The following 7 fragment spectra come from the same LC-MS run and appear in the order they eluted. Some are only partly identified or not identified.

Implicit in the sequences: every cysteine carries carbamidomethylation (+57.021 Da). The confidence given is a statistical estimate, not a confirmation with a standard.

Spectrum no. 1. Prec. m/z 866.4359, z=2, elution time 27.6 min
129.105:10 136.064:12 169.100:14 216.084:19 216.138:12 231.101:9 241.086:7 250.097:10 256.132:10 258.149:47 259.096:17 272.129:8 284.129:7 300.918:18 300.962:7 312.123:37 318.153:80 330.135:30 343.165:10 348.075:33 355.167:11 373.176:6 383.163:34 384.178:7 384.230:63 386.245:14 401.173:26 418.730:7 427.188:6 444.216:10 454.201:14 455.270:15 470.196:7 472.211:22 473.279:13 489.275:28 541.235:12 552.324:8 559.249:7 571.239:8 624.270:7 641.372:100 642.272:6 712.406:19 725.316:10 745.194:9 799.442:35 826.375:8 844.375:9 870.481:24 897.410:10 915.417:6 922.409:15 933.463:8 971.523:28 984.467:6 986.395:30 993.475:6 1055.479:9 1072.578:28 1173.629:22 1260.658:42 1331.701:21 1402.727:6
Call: EEAAASTTTASAPASKPAA
Conf.: secure
Matched intensity: 67% | Bonds covered: 14 of 18 | Organism: Carnobacterium divergens | Residues the ladder does not order: P13-A14, P17-A19
Labelled peaks:
129.105 10 unassigned
136.064 12 unassigned
169.100 14 internal AP
216.084 19 unassigned
216.138 12 internal SK
231.101 9 a2
241.086 7 b2-H2O
250.097 10 unassigned
256.132 10 internal SAP
258.149 47 y3
259.096 17 b2
272.129 8 internal EAA
284.129 7 unassigned
300.918 18 unassigned
300.962 7 unassigned
312.123 37 b3-H2O
318.153 80 unassigned
330.135 30 b3
343.165 10 internal EAAA
348.075 33 unassigned
355.167 11 unassigned
373.176 6 a4
383.163 34 b4-H2O
384.178 7 unassigned
384.230 63 internal PASK
386.245 14 y4
401.173 26 b4
418.730 7 unassigned
427.188 6 unassigned
444.216 10 a5
454.201 14 b5-H2O
455.270 15 y5-H2O
470.196 7 unassigned
472.211 22 b5
473.279 13 y5
489.275 28 unassigned
541.235 12 b6-H2O
552.324 8 internal PASKPA
559.249 7 b6
571.239 8 unassigned
624.270 7 unassigned
641.372 100 y7
642.272 6 unassigned
712.406 19 y8
725.316 10 unassigned
745.194 9 unassigned
799.442 35 y9
826.375 8 unassigned
844.375 9 b9-H2O
870.481 24 y10
897.410 10 unassigned
915.417 6 b10-H2O
922.409 15 unassigned
933.463 8 unassigned
971.523 28 y11
984.467 6 unassigned
986.395 30 unassigned
993.475 6 unassigned
1055.479 9 unassigned
1072.578 28 y12
1173.629 22 y13
1260.658 42 y14
1331.701 21 y15
1402.727 6 y16

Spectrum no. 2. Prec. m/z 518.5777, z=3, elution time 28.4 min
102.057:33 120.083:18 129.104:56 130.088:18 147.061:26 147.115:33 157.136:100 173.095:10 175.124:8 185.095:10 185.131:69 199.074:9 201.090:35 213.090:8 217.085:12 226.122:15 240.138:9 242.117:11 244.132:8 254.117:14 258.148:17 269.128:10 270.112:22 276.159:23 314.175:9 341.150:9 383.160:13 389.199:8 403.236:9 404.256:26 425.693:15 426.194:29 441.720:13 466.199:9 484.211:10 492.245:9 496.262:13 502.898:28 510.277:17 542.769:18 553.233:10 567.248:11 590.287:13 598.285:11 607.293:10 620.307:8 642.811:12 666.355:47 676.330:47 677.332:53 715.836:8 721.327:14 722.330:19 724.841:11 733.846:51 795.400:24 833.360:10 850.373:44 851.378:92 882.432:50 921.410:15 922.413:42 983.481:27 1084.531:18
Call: SQ[Ammonia-loss]AAETTSEFDKEK
Conf.: favoured
Labelled peaks:
102.057 33 immonium E
120.083 18 immonium F
129.104 56 y1-H2O
130.088 18 y1-NH3
147.061 26 unassigned
147.115 33 y1
157.136 100 unassigned
173.095 10 unassigned
175.124 8 unassigned
185.095 10 unassigned
185.131 69 unassigned
199.074 9 b2
201.090 35 unassigned
213.090 8 unassigned
217.085 12 unassigned
226.122 15 unassigned
240.138 9 unassigned
242.117 11 a3
244.132 8 unassigned
254.117 14 internal Q[Ammonia-loss]AA
258.148 17 y2-H2O
269.128 10 unassigned
270.112 22 b3
276.159 23 y2
314.175 9 unassigned
341.150 9 b4
383.160 13 internal Q[Ammonia-loss]AAE
389.199 8 y6-H2O++
403.236 9 unassigned
404.256 26 y3
425.693 15 unassigned
426.194 29 unassigned
441.720 13 y7++
466.199 9 unassigned
484.211 10 unassigned
492.245 9 y8++
496.262 13 unassigned
502.898 28 unassigned
510.277 17 unassigned
542.769 18 y9++
553.233 10 b6-H2O
567.248 11 unassigned
590.287 13 unassigned
598.285 11 y10-H2O++
607.293 10 y10++
620.307 8 unassigned
642.811 12 y11++
666.355 47 y5
676.330 47 unassigned
677.332 53 unassigned
715.836 8 unassigned
721.327 14 unassigned
722.330 19 unassigned
724.841 11 y13-H2O++
733.846 51 y13++
795.400 24 y6
833.360 10 unassigned
850.373 44 unassigned
851.378 92 unassigned
882.432 50 y7
921.410 15 unassigned
922.413 42 unassigned
983.481 27 y8
1084.531 18 y9

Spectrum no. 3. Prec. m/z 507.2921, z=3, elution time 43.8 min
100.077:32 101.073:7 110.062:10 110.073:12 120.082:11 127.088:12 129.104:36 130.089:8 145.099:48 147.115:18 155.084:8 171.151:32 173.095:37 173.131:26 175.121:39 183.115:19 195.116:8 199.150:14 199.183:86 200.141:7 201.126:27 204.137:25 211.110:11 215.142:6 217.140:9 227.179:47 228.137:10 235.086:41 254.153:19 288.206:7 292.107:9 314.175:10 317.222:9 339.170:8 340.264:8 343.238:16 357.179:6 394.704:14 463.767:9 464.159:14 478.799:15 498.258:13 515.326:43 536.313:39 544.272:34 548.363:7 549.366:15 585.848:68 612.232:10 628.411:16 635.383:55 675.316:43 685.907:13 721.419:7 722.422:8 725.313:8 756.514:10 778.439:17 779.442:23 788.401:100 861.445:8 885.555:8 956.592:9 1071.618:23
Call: TGTLTEGKLAVSDVK as its M+1 isotope
Conf.: outside chance
Labelled peaks:
100.077 32 unassigned
101.073 7 unassigned
110.062 10 unassigned
110.073 12 unassigned
120.082 11 unassigned
127.088 12 unassigned
129.104 36 y1-H2O
130.089 8 y1-NH3
145.099 48 unassigned
147.115 18 y1
155.084 8 unassigned
171.151 32 unassigned
173.095 37 unassigned
173.131 26 unassigned
175.121 39 unassigned
183.115 19 unassigned
195.116 8 unassigned
199.150 14 unassigned
199.183 86 unassigned
200.141 7 unassigned
201.126 27 unassigned
204.137 25 unassigned
211.110 11 unassigned
215.142 6 unassigned
217.140 9 unassigned
227.179 47 unassigned
228.137 10 unassigned
235.086 41 unassigned
254.153 19 unassigned
288.206 7 unassigned
292.107 9 unassigned
314.175 10 unassigned
317.222 9 unassigned
339.170 8 unassigned
340.264 8 unassigned
343.238 16 unassigned
357.179 6 unassigned
394.704 14 unassigned
463.767 9 unassigned
464.159 14 unassigned
478.799 15 unassigned
498.258 13 unassigned
515.326 43 unassigned
536.313 39 b11++
544.272 34 unassigned
548.363 7 unassigned
549.366 15 unassigned
585.848 68 unassigned
612.232 10 unassigned
628.411 16 unassigned
635.383 55 unassigned
675.316 43 unassigned
685.907 13 unassigned
721.419 7 unassigned
722.422 8 unassigned
725.313 8 unassigned
756.514 10 unassigned
778.439 17 unassigned
779.442 23 unassigned
788.401 100 unassigned
861.445 8 unassigned
885.555 8 unassigned
956.592 9 unassigned
1071.618 23 b11

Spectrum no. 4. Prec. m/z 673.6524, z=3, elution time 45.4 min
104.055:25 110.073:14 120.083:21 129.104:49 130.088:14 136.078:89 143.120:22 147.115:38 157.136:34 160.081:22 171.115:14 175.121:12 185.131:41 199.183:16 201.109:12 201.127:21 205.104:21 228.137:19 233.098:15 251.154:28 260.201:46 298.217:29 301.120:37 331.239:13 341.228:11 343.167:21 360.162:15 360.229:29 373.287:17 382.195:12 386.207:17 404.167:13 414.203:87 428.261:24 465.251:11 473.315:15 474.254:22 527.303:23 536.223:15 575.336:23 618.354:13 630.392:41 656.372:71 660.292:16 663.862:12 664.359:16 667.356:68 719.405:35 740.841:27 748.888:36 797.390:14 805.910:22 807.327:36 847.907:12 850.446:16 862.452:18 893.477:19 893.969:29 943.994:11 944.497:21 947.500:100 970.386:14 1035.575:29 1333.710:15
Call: LHMYDM[Oxidation]YTPMTGEATIK as its M+1 isotope
Conf.: secure
Matched intensity: 36% | Bonds covered: 11 of 16 | Organism: Carnobacterium divergens | Residues the ladder does not order: L1-H2, Y4-D5, G12-T15
Labelled peaks:
104.055 25 immonium M
110.073 14 immonium H
120.083 21 unassigned
129.104 49 y1-H2O
130.088 14 y1-NH3
136.078 89 immonium Y
143.120 22 unassigned
147.115 38 y1
157.136 34 unassigned
160.081 22 unassigned
171.115 14 unassigned
175.121 12 unassigned
185.131 41 unassigned
199.183 16 unassigned
201.109 12 unassigned
201.127 21 unassigned
205.104 21 unassigned
228.137 19 unassigned
233.098 15 unassigned
251.154 28 b2
260.201 46 y2
298.217 29 unassigned
301.120 37 unassigned
331.239 13 unassigned
341.228 11 unassigned
343.167 21 unassigned
360.162 15 unassigned
360.229 29 unassigned
373.287 17 unassigned
382.195 12 b3
386.207 17 unassigned
404.167 13 b6++
414.203 87 unassigned
428.261 24 unassigned
465.251 11 y9-H2O++
473.315 15 unassigned
474.254 22 y9++
527.303 23 unassigned
536.223 15 b8++
575.336 23 unassigned
618.354 13 y6
630.392 41 unassigned
656.372 71 unassigned
660.292 16 b5
663.862 12 unassigned
664.359 16 unassigned
667.356 68 unassigned
719.405 35 y7
740.841 27 unassigned
748.888 36 unassigned
797.390 14 unassigned
805.910 22 unassigned
807.327 36 b6
847.907 12 unassigned
850.446 16 y8
862.452 18 unassigned
893.477 19 unassigned
893.969 29 unassigned
943.994 11 unassigned
944.497 21 unassigned
947.500 100 y9
970.386 14 b7
1035.575 29 unassigned
1333.710 15 unassigned

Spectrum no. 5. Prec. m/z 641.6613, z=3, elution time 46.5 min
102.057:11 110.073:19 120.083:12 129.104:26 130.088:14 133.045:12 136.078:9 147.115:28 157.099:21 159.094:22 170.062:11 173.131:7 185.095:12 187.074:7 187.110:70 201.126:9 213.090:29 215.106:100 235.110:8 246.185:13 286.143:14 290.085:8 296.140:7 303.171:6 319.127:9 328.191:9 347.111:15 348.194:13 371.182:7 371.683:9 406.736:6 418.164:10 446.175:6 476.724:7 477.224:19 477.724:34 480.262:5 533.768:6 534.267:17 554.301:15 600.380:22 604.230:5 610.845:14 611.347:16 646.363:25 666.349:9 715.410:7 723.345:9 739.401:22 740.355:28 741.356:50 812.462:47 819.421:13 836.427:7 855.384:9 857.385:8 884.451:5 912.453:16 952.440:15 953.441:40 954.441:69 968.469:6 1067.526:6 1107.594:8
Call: VGECWAISAHPN[Deamidated]GPSIVK
Conf.: secure
Matched intensity: 36% | Bonds covered: 12 of 17 | Organism: Carnobacterium divergens | Residues the ladder does not order: S8-H10, G13-I16
Labelled peaks:
102.057 11 immonium E
110.073 19 immonium H
120.083 12 unassigned
129.104 26 a2
130.088 14 y1-NH3
133.045 12 immonium C(cam)
136.078 9 unassigned
147.115 28 y1
157.099 21 b2
159.094 22 immonium W
170.062 11 unassigned
173.131 7 unassigned
185.095 12 unassigned
187.074 7 unassigned
187.110 70 unassigned
201.126 9 unassigned
213.090 29 unassigned
215.106 100 unassigned
235.110 8 unassigned
246.185 13 y2
286.143 14 b3
290.085 8 unassigned
296.140 7 internal SAH
303.171 6 unassigned
319.127 9 unassigned
328.191 9 unassigned
347.111 15 unassigned
348.194 13 unassigned
371.182 7 unassigned
371.683 9 unassigned
406.736 6 y8++
418.164 10 unassigned
446.175 6 b4
476.724 7 unassigned
477.224 19 unassigned
477.724 34 unassigned
480.262 5 unassigned
533.768 6 unassigned
534.267 17 unassigned
554.301 15 y11++
600.380 22 y6
604.230 5 unassigned
610.845 14 y12++
611.347 16 y12++ iso1
646.363 25 y13++
666.349 9 unassigned
715.410 7 y7
723.345 9 unassigned
739.401 22 y14++
740.355 28 unassigned
741.356 50 unassigned
812.462 47 y8
819.421 13 y15++
836.427 7 unassigned
855.384 9 unassigned
857.385 8 unassigned
884.451 5 unassigned
912.453 16 y17++
952.440 15 unassigned
953.441 40 unassigned
954.441 69 unassigned
968.469 6 unassigned
1067.526 6 unassigned
1107.594 8 y11

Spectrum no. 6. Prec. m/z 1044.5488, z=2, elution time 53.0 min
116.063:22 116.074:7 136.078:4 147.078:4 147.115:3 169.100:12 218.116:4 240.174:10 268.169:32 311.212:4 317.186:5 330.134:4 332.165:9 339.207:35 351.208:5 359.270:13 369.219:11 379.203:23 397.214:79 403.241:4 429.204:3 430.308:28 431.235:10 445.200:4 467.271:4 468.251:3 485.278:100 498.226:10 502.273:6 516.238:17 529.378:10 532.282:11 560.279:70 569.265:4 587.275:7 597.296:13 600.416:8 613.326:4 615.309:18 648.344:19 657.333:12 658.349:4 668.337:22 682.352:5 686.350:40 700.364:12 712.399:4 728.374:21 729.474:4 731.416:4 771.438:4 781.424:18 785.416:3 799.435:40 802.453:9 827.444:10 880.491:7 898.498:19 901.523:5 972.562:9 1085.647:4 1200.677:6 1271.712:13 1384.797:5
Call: GETEDATIADIAVATNAGQIK
Conf.: probable
Matched intensity: 6% | Bonds covered: 9 of 20 | Organism: Carnobacterium divergens | Residues the ladder does not order: G1-T7, T15-I20
Labelled peaks:
116.063 22 unassigned
116.074 7 unassigned
136.078 4 unassigned
147.078 4 unassigned
147.115 3 y1
169.100 12 unassigned
218.116 4 unassigned
240.174 10 unassigned
268.169 32 unassigned
311.212 4 unassigned
317.186 5 unassigned
330.134 4 unassigned
332.165 9 unassigned
339.207 35 unassigned
351.208 5 unassigned
359.270 13 unassigned
369.219 11 unassigned
379.203 23 unassigned
397.214 79 unassigned
403.241 4 unassigned
429.204 3 unassigned
430.308 28 unassigned
431.235 10 unassigned
445.200 4 unassigned
467.271 4 unassigned
468.251 3 unassigned
485.278 100 unassigned
498.226 10 unassigned
502.273 6 unassigned
516.238 17 unassigned
529.378 10 unassigned
532.282 11 unassigned
560.279 70 unassigned
569.265 4 unassigned
587.275 7 unassigned
597.296 13 unassigned
600.416 8 unassigned
613.326 4 unassigned
615.309 18 unassigned
648.344 19 unassigned
657.333 12 unassigned
658.349 4 unassigned
668.337 22 unassigned
682.352 5 unassigned
686.350 40 unassigned
700.364 12 unassigned
712.399 4 unassigned
728.374 21 unassigned
729.474 4 unassigned
731.416 4 y7
771.438 4 unassigned
781.424 18 unassigned
785.416 3 unassigned
799.435 40 unassigned
802.453 9 y8
827.444 10 unassigned
880.491 7 unassigned
898.498 19 unassigned
901.523 5 y9
972.562 9 y10
1085.647 4 y11
1200.677 6 y12
1271.712 13 y13
1384.797 5 y14

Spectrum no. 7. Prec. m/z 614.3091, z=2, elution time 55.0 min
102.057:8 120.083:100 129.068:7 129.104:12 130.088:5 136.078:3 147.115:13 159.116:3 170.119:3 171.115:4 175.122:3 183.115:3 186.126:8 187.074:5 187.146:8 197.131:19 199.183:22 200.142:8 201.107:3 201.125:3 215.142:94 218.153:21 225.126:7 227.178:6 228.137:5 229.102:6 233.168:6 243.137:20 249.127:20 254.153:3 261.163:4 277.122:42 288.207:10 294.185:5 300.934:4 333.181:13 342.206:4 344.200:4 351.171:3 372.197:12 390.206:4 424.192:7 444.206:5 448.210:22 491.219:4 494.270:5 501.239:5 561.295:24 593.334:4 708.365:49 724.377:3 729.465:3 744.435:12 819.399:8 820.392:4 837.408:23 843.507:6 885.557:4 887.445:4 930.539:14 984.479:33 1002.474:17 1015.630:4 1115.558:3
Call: EIFEFIDDAK as its M+1 isotope
Conf.: secure
Matched intensity: 72% | Bonds covered: 8 of 9 | Residues the ladder does not order: E1-I2
Labelled peaks:
102.057 8 a1
120.083 100 immonium F
129.068 7 unassigned
129.104 12 y1-H2O
130.088 5 y1-NH3
136.078 3 unassigned
147.115 13 y1
159.116 3 unassigned
170.119 3 unassigned
171.115 4 unassigned
175.122 3 unassigned
183.115 3 unassigned
186.126 8 unassigned
187.074 5 internal DA
187.146 8 unassigned
197.131 19 unassigned
199.183 22 unassigned
200.142 8 y2-H2O
201.107 3 unassigned
201.125 3 y2-NH3
215.142 94 a2
218.153 21 y2
225.126 7 b2-H2O
227.178 6 unassigned
228.137 5 unassigned
229.102 6 unassigned
233.168 6 internal IF-CO
243.137 20 b2
249.127 20 internal FE-CO
254.153 3 unassigned
261.163 4 internal IF
277.122 42 internal FE
288.207 10 unassigned
294.185 5 unassigned
300.934 4 unassigned
333.181 13 y3
342.206 4 unassigned
344.200 4 unassigned
351.171 3 unassigned
372.197 12 b3-H2O
390.206 4 b3
424.192 7 internal FEF
444.206 5 unassigned
448.210 22 y4
491.219 4 internal FIDD
494.270 5 unassigned
501.239 5 b4-H2O
561.295 24 y5
593.334 4 unassigned
708.365 49 y6
724.377 3 unassigned
729.465 3 unassigned
744.435 12 unassigned
819.399 8 y7-H2O
820.392 4 unassigned
837.408 23 y7
843.507 6 unassigned
885.557 4 unassigned
887.445 4 unassigned
930.539 14 unassigned
984.479 33 y8
1002.474 17 unassigned
1015.630 4 unassigned
1115.558 3 unassigned

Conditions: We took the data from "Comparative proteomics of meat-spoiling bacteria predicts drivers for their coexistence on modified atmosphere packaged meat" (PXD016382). Experimental condition: material: bacterial cells; medium: meat simulation medium; time: exponential growth phase. Protease for the digest: trypsin. MS2 spectra: HCD, acquired on Q Exactive HF-X.